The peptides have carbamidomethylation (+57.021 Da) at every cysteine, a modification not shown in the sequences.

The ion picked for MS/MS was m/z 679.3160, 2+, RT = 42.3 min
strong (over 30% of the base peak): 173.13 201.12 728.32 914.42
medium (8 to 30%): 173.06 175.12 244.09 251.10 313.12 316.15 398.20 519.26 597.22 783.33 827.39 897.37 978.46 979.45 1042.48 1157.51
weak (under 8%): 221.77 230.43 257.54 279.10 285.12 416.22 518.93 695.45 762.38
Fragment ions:
173.06 DG internal
173.13 a2
201.12 b2
244.09 EN internal
316.15 b3
398.20 y3
728.32 y6
827.39 y7
914.42 y8
1042.48 y10
1157.51 y11
Interpretation: SLDGASVSENHEI (secure, 99%)
Modifications: none
Calculated monoisotopic mass: 1356.6157 Da
Precursor error: +1.3 ppm
Matched intensity: 66%
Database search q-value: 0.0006
Cleavage: one end was not made by the enzyme

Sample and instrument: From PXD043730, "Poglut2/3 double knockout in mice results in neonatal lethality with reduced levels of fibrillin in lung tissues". Source organism: Mus musculus. Enzymatic digestion was performed using trypsin. Instrument = Q Exactive; fragmentation = HCD.